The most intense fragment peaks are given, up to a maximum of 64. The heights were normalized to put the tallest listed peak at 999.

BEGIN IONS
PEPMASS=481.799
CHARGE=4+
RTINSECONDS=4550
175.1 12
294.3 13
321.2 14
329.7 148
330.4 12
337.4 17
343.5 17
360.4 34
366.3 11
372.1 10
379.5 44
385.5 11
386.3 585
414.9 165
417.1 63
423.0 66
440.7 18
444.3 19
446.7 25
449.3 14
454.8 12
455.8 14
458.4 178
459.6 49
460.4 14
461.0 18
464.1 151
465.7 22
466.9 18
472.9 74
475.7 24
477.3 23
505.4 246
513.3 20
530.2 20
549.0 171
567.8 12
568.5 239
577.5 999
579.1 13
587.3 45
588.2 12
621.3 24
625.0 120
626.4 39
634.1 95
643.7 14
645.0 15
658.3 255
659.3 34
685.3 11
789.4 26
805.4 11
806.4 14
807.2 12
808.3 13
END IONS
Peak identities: y7²⁺ = 505.4, y8²⁺ = 549.0, y9²⁺ = 577.5, y10²⁺ = 634.1, y10³⁺ = 423.0, y11³⁺ = 446.7, y12³⁺ = 465.7, b4 = 530.2, b5 = 587.3, b6 = 658.3, b6²⁺ = 329.7, b7²⁺ = 386.3, b8²⁺ = 414.9, b9²⁺ = 458.4, y9-H2O²⁺ = 568.5, y10-H2O²⁺ = 625.0, precursor-H2O⁴⁺ = 477.3, b5 isotope = 588.2, b6 isotope = 659.3
Proposed peptides:
1. [+229.1629]-SAAAGALGSPGLPLRK[+229.1629], 99%
Elemental formula: C80[13C]8H152N22[15N]2O23 | Bonds covered: 6 of 15 | Species: Mus musculus | Order taken from the database: S1-A4, P10-K16

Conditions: organism=Mus musculus. Cleavage enzyme: trypsin. Acquired with CID fragmentation. Low-resolution MS/MS; allow 0.5 m/z on fragment masses.